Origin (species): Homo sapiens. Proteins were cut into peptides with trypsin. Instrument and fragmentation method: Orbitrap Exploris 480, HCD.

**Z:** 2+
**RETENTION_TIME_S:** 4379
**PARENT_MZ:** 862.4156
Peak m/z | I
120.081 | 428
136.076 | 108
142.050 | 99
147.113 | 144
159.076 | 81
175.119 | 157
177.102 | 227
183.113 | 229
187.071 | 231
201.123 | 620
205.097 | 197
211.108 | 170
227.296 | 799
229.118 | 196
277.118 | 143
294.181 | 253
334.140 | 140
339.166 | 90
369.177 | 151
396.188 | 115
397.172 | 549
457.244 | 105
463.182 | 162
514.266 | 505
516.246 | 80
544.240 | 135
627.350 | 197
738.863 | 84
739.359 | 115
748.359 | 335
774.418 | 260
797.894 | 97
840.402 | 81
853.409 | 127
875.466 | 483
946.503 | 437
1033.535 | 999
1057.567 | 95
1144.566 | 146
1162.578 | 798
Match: EVQ[Deamidated]GFESATFLGYFK 65%; or anything else 35%
Measured neutral mass: 1722.817 Da
Labelled peaks:
imm. F 120.081
imm. Y 136.076
y1+ 147.113
SA internal 159.076
GF-CO internal 177.102
Q[Deamidated]G internal 187.071
a2+ 201.123
GF internal 205.097
b2-H2O+ 211.108
b2+ 229.118
FE internal 277.118
y2+ 294.181
Q[Deamidated]GF internal 334.140
b4-H2O+ 397.172
y3+ 457.244
Q[Deamidated]GFE internal 463.182
y4+ 514.266
b5-H2O+ 544.240
y5+ 627.350
y13-H2O++ 739.359
y13++ 748.359
y6+ 774.418
y14++ 797.894
precursor-H2O++ 853.409
y7+ 875.466
y8+ 946.503
y9+ 1033.535
y10-H2O+ 1144.566
y10+ 1162.578